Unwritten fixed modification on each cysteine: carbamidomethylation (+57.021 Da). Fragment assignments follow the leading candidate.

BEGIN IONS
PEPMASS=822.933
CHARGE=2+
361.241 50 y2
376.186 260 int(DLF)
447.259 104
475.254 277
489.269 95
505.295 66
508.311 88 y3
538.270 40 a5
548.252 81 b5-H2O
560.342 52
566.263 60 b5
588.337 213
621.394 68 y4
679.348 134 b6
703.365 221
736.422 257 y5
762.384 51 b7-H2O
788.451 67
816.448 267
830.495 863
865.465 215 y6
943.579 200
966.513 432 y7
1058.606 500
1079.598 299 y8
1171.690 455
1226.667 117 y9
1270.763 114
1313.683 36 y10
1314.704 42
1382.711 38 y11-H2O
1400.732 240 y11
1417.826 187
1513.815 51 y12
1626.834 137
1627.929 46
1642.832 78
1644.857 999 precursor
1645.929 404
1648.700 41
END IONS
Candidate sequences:
1. MLSSFLTEDLFK[hydroxyisobutyryl]K (prob. 90%)
Modifications: hydroxyisobutyrylation on K12 | Calculated mass: 1643.8480 Da | Backbone bonds with an ion: 11 of 12 | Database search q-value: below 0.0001 | Species: Mus musculus | Observed mass: 1643.851 Da | Order not fixed by the main ion series: K12-K13

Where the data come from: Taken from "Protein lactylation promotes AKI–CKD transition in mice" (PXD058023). Sample origin: Mus musculus. The digesting enzyme was trypsin. The mass spectrometer was timsTOF Pro. Fragments with a clear isotope pattern were recalculated as singly charged ions.